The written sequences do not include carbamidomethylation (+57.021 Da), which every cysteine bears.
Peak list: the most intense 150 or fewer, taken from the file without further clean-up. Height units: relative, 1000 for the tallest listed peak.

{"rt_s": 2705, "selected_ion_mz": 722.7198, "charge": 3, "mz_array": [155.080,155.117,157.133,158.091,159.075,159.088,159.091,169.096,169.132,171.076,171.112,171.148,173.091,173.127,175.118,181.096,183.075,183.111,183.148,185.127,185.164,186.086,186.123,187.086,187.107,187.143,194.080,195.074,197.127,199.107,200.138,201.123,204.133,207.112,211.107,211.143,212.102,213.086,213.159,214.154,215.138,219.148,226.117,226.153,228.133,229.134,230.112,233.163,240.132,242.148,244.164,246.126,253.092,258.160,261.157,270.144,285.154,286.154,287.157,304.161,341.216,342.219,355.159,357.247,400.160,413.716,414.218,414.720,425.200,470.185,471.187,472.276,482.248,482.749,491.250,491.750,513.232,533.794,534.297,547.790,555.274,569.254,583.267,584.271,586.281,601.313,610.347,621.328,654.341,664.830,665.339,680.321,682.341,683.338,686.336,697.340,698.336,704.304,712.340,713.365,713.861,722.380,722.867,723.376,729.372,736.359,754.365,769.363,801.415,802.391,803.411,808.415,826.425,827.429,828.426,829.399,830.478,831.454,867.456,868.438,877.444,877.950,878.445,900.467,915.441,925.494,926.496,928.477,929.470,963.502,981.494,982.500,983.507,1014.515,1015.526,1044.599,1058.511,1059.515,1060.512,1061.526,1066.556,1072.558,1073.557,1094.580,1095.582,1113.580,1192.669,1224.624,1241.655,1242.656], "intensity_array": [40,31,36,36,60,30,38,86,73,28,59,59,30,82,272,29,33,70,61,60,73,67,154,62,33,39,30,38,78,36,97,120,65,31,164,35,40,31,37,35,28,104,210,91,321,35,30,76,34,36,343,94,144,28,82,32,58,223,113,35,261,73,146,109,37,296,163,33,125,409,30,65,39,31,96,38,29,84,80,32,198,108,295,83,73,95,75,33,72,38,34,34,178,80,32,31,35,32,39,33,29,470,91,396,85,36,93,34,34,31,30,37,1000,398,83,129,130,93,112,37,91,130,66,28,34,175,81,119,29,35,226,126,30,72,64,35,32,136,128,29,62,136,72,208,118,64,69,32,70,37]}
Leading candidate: VQGKPPTESGLFVPQEDLPK [very strong]
Molecular formula: C98H156N24O31
Matched intensity: 47%
Taxon: Phaeodactylum tricornutum
Stretches of unproven order: V1-Q2, P5-G10, P19-K20
Peak identities: 244.164 [y2]; 357.247 [y3]; 472.276 [y4]; 601.313 [y5]; 729.372 [y6]; 826.425 [y7]; 413.716 [y7^2+]; 925.494 [y8]; 1072.558 [y9]; 877.444 [y16^2+]; 228.133 [b2]; 285.154 [b3]; 981.494 [b10]; 491.250 [b10^2+]; 1094.580 [b11]; 547.790 [b11^2+]; 1241.655 [b12]; 621.328 [b12^2+]; 226.153 [y2-H2O]; 712.340 [y6-NH3]; 808.415 [y7-H2O]; 868.438 [y16-H2O^2+]; 211.107 [b2-NH3]; 482.248 [b10-H2O^2+]; 1224.624 [b12-NH3]; 200.138 [a2]; 355.159 [int. PQE]; 425.200 [int. PPTE]; 470.185 [int. PQED]; 569.254 [int. PPTESG]; 583.267 [int. PQEDL]; 680.321 [int. PQEDLP]; 229.134 [b2 isotope]; 414.218 [y7^2+ isotope]; 414.720 [y7^2+ 2nd isotope]; 471.187 [int. PQED isotope]; 482.749 [b10-H2O^2+ isotope]; 491.750 [b10^2+ isotope]; 584.271 [int. PQEDL isotope]; 827.429 [y7 isotope]; 828.426 [y7 2nd isotope]; 877.950 [y16^2+ isotope]; 878.445 [y16^2+ 2nd isotope]; 926.496 [y8 isotope]; 982.500 [b10 isotope]; 983.507 [b10 2nd isotope]; 1073.557 [y9 isotope]; 1095.582 [b11 isotope]; 1242.656 [b12 isotope]

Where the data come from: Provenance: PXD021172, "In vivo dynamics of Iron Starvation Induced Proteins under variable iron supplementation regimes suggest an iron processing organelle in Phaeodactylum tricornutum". Taxon: Phaeodactylum tricornutum. Recorded for this sample: material: cells. Proteins were cut into peptides with trypsin. Acquired on Q Exactive Plus.